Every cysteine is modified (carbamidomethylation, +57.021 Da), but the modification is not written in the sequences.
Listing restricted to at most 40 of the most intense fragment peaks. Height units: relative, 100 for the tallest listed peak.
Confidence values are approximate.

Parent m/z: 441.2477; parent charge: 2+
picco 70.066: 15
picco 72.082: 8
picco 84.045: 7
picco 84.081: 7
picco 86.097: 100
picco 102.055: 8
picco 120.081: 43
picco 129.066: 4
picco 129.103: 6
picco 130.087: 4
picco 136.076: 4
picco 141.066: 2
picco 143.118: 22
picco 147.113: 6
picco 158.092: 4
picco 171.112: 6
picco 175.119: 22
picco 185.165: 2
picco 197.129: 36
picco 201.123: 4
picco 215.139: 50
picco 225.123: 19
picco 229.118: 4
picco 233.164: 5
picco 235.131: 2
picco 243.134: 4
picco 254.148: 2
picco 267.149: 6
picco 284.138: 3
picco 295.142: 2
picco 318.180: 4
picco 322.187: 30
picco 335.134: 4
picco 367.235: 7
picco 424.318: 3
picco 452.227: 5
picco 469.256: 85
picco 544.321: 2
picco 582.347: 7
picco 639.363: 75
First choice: ELGLFFR
Confidence: very strong
Mods: none
Molecular formula: C43H64N10O10
Calculated monoisotopic mass: 880.4807 Da
Precursor error: +0.2 ppm
Matched intensity: 79%
Bond coverage: 5 of 6
What each peak is: 84.05 -> E-H2O immonium, 86.10 -> L/I immonium, 102.06 -> a_1, 120.08 -> F immonium, 143.12 -> internal LG-CO, 158.09 -> y_1-NH3, 171.11 -> internal LG, 175.12 -> y_1, 215.14 -> a_2, 225.12 -> b_2-H2O, 243.13 -> b_2, 267.15 -> internal FF-CO, 295.14 -> internal FF, 318.18 -> internal GLF, 322.19 -> y_2, 452.23 -> y_3-NH3, 469.26 -> y_3, 582.35 -> y_4, 639.36 -> y_5

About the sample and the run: Taxonomy: Sordaria macrospora. Recorded for this sample: material: mycelium; medium: biomalt maize medium (BMM), liquid; time: 3 days growth; extract: anti-TagRFP-T pulldown, in-gel tryptic digest. The enzyme used for digestion was trypsin. Instrument used: Q Exactive HF. Where isotope peaks gave a fragment's charge, it was converted to its singly charged m/z.